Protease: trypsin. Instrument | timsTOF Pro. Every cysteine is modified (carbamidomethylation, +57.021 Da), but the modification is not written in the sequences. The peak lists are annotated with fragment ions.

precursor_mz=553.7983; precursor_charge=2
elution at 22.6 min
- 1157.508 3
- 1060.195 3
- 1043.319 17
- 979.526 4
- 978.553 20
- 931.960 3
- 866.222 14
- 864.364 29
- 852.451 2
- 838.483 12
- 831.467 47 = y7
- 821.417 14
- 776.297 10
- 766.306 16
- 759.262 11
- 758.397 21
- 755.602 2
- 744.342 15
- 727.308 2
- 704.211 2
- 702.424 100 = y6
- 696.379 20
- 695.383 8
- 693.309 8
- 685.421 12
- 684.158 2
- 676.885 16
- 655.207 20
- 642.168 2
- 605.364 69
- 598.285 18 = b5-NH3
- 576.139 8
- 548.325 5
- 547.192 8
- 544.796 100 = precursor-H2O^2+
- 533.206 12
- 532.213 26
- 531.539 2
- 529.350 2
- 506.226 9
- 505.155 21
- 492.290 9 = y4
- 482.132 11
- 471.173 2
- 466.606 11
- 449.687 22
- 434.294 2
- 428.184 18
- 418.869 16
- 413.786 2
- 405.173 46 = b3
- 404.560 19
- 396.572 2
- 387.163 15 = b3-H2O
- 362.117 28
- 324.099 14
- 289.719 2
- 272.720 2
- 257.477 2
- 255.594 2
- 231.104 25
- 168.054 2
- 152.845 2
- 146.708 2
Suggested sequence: QFEPLFGLR (prob. 95%)
Modified residues: none | Calculated mass: 1105.5920 Da | Precursor error: -9.0 ppm | Bond coverage: 3 of 8 | Observed mass: 1105.582 Da